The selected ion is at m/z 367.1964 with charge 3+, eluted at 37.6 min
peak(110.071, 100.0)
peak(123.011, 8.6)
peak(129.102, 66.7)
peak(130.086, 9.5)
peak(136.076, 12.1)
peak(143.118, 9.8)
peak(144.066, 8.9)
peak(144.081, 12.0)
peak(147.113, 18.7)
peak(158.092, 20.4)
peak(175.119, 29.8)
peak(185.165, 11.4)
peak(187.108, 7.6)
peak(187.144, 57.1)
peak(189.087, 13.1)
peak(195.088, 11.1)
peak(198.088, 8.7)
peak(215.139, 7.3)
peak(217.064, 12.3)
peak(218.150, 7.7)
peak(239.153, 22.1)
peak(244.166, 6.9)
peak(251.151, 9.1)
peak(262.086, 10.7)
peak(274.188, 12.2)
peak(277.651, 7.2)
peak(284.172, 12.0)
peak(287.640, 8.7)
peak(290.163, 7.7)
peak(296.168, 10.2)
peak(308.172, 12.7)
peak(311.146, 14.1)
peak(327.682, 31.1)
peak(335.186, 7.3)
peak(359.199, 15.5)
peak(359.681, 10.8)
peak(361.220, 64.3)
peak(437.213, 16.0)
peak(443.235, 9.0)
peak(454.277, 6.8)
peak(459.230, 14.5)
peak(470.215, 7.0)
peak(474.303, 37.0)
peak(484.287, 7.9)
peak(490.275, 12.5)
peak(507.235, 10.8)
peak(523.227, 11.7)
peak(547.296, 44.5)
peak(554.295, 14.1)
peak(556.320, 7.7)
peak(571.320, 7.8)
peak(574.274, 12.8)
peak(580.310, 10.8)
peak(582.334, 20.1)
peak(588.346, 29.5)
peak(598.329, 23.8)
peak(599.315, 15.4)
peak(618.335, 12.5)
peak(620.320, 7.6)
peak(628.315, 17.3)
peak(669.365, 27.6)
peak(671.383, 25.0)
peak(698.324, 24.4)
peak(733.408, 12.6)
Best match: TIDTSGAGLHK, toss-up, 60% or TLDTSGAGLHK, long shot, 25%
The I/L forms fit the peaks equally well.
Measured neutral mass: 1098.567 Da
Labelled peaks under the best match:
ion	m/z
y1	147.113
y2	284.172
y4	454.277
y6	582.334
y7	669.365
y7²⁺	335.186
b2	215.139
y1-H2O	129.102
y1-NH3	130.086
a2	187.144
internal GLH	308.172
H immonium	110.071

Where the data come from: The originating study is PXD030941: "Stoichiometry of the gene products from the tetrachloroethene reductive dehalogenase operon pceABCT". The sample was digested using trypsin. Instrument used: Orbitrap Exploris 480.